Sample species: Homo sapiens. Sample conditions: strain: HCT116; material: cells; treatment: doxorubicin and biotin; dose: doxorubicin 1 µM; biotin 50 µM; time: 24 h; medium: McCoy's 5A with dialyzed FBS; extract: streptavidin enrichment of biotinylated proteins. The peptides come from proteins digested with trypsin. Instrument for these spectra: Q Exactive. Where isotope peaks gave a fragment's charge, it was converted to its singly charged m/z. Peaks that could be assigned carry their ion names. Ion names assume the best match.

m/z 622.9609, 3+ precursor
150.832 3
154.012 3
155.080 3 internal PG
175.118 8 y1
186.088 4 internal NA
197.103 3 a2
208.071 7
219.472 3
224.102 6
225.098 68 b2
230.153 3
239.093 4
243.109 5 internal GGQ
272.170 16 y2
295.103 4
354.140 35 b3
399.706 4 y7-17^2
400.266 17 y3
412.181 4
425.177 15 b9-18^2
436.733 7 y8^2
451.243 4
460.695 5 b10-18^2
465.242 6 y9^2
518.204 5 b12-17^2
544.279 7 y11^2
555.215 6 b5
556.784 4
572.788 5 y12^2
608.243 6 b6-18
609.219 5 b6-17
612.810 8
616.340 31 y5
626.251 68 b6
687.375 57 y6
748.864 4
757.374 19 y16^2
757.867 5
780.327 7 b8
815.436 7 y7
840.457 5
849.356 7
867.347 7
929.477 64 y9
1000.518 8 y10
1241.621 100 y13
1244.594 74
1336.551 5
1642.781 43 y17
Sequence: SHESNAPGSAGGQASEKPR
Match confidence: 99%
Matched intensity: 80%
Bond coverage: 15 of 18
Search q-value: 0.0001
Protein: Mitotic deacetylase-associated SANT domain protein (MIDEAS, Q6PJG2)
Residues: 988-1006
Protein's organism: Homo sapiens
Observed mass: 1865.861 Da